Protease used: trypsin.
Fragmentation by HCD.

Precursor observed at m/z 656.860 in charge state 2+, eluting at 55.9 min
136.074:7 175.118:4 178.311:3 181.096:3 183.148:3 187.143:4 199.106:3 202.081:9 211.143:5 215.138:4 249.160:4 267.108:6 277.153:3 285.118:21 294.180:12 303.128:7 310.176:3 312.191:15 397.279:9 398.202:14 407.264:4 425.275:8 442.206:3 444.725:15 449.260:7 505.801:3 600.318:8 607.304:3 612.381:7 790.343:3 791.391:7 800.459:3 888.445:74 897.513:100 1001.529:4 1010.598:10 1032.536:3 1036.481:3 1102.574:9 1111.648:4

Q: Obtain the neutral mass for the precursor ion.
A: 1311.705 Da, the result of (m/z minus 1.00728) times 2.

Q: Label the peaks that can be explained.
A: 310.176 y2, 607.304 y5, 791.391 y7, 888.445 y8, 444.725 y8(2+), 1001.529 y9, 1102.574 y10, 600.318 y11(2+), 211.143 b2, 312.191 b3, 425.275 b4, 294.180 b3-18, 407.264 b4-18, 183.148 a2, 397.279 a4, 181.096 internal PT-18, 187.143 internal TL-28, 199.106 internal PT, 215.138 internal TL, 136.074 imm Y

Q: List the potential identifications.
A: LPTLPPSPAEYK (confidence 0.99)

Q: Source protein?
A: NAD-dependent epimerase/dehydratase domain-containing protein (AAT19DRAFT_12315, A0A2T0AFX1, Rhodotorula toruloides), residues 289 to 300 (shared; other genes: 1).

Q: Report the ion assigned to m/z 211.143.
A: m/z 211.143 is due to b2, that is, the first 2 residues (LP), charge 1+.